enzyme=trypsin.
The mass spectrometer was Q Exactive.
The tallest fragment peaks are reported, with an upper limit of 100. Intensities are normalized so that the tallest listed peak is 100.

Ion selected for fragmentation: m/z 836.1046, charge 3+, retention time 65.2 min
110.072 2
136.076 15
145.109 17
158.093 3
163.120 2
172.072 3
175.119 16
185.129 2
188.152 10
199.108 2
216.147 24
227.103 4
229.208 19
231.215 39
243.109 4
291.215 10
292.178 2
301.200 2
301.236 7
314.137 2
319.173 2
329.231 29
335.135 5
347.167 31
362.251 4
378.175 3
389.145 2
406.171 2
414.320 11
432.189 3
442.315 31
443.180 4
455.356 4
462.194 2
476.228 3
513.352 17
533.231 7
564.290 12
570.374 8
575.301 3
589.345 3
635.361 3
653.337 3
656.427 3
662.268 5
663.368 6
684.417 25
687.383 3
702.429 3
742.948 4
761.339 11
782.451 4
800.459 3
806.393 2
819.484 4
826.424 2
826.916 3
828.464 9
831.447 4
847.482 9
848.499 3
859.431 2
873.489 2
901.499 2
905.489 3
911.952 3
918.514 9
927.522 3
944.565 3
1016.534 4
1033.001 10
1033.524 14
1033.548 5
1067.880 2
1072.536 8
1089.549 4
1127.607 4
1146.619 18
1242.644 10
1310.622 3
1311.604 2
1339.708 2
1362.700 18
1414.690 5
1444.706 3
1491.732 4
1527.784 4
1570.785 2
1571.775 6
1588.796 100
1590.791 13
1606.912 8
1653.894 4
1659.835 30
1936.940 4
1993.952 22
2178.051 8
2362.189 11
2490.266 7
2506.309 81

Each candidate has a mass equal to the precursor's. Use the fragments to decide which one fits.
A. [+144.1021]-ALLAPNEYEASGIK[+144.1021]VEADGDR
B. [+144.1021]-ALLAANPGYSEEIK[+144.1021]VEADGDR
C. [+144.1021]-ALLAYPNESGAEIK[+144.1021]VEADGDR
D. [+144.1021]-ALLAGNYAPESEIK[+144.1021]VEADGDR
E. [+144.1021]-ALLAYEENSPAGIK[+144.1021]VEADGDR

Answer: D ([+144.1021]-ALLAGNYAPESEIK[+144.1021]VEADGDR).

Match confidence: very high
Annotation: imm(Y) at 136.076 | cleaved tag at 145.109 | y1-NH3 at 158.093 | GN internal at 172.072 | y1 at 175.119 | LA internal at 185.129 | a1 at 188.152 | PE-CO internal at 199.108 | b1 at 216.147 | PE internal at 227.103 | AGN internal at 243.109 | a2 at 301.236 | PES internal at 314.137 | b2 at 329.231 | GNY internal at 335.135 | y3 at 347.167 | AGNY internal at 406.171 | a3 at 414.320 | b3 at 442.315 | PESE internal at 443.180 | y4 at 462.194 | b4 at 513.352 | y5 at 533.231 | b5 at 570.374 | y6 at 662.268 | b6 at 684.417 | y7 at 761.339 | a7 at 819.484 | PESEIK[+144.1021] internal at 828.464 | b7 at 847.482 | b14 2+ at 873.489 | b8-NH3 at 901.499 | y15 2+ at 911.952 | b8 at 918.514 | y18 2+ at 1033.001 | y8 at 1033.548 | y19 2+ at 1089.549 | y9 at 1146.619 | y11 at 1362.700 | y12 at 1491.732 | y13-H2O at 1570.785 | y13-NH3 at 1571.775 | y13 at 1588.796 | y14 at 1659.835 | y16 at 1936.940 | y17 at 1993.952 | precursor at 2506.309